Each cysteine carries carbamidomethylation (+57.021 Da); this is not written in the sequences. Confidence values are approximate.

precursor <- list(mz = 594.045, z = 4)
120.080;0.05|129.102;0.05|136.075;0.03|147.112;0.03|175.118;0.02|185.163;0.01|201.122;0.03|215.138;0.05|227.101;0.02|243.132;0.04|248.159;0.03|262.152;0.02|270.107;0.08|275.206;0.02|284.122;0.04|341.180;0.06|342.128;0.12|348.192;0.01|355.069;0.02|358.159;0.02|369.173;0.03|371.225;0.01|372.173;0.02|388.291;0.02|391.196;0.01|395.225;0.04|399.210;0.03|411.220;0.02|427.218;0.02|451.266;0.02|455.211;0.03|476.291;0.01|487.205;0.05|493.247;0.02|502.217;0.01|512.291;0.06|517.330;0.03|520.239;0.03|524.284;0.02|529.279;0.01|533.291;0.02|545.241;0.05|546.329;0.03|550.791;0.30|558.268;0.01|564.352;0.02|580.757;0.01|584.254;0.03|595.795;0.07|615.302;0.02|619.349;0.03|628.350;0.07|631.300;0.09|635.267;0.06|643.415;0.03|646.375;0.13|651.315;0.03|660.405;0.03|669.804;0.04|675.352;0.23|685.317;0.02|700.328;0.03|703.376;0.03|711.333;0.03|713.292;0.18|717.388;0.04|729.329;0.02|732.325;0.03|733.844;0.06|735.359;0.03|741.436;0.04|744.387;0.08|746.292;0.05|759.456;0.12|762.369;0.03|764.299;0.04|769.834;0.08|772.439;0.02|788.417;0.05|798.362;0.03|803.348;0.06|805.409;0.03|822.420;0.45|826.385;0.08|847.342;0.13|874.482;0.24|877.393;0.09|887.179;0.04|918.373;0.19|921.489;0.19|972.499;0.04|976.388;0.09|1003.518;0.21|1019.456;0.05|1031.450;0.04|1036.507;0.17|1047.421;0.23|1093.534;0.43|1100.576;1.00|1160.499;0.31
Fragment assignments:
ion	m/z
F immonium	120.080
y1-H2O	129.102
y1	147.112
a2	215.138
b2	243.132
y2	275.206
PDA internal	284.122
PED internal	342.128
b3	358.159
y6-H2O++	371.225
IEE internal	372.173
y3	388.291
KFD internal	391.196
AIPE internal	411.220
IPED internal	455.211
b4	487.205
y4	517.330
DEKF internal	520.239
b9++	545.241
y9++	550.791
b10++	580.757
PEDIE internal	584.254
b5	615.302
y5	646.375
PEDIEE internal	713.292
y6-H2O	741.436
y6	759.456
b6	762.369
y7	874.482
b7	877.393
y8	1003.518
y9	1100.576
b10	1160.499
Peptide candidates: {"IEDEKFDPDAIPEDIEEIKK": "near certain, 99%"}
PTMs: none; Calculated monoisotopic mass: 2372.1635 Da; Matched intensity: 45%; Bonds covered: 17 of 19; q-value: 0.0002; Residues the ladder does not order: I1-E2, P8-D9

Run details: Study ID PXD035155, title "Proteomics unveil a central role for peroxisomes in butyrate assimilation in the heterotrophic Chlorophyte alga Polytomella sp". The sample analysed here came from Polytomella sp. SAG 198.80. The sample: strain: SAG 198.80; material: cells; medium: HAP medium with acetate (1 gC/L); time: exponential growth phase. enzyme=trypsin. Acquired on Q Exactive HF.